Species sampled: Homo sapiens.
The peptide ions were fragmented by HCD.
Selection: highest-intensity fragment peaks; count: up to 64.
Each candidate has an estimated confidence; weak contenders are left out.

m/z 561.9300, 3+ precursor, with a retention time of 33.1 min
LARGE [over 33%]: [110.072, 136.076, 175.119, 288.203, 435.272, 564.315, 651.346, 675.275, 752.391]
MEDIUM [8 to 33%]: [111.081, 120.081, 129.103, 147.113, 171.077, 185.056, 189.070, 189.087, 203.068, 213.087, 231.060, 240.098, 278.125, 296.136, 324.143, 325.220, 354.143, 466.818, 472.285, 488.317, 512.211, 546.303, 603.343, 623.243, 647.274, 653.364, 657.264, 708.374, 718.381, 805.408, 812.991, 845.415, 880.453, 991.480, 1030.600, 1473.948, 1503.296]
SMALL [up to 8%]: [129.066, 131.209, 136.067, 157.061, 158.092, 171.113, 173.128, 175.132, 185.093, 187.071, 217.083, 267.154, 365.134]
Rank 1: SAHTDYQQTSEFIR at M+1
Confidence: very likely
Modifications: none; Protein match: Cleavage and polyadenylation specificity factor subunit 3 (CPSF3, Q9UKF6); Neutral mass: 1682.768 Da (M+1 peak); Order taken from the database: S1-H3, T4-D5
Annotated peaks:
651.346 y(5)
175.119 y(1)
136.076 immonium Y
435.272 y(3)
752.391 y(6)
564.315 y(4)
675.275 b(6)
110.072 immonium H
288.203 y(2)
120.081 immonium F
512.211 b(5)
657.264 b(6)-H2O
189.087 int TS
991.480 y(8)-NH3
880.453 y(7)
296.136 b(3)
354.143 int HTD
278.125 b(3)-H2O
546.303 y(4)-H2O
171.077 int TS-H2O
217.083 int TD
158.092 y(1)-NH3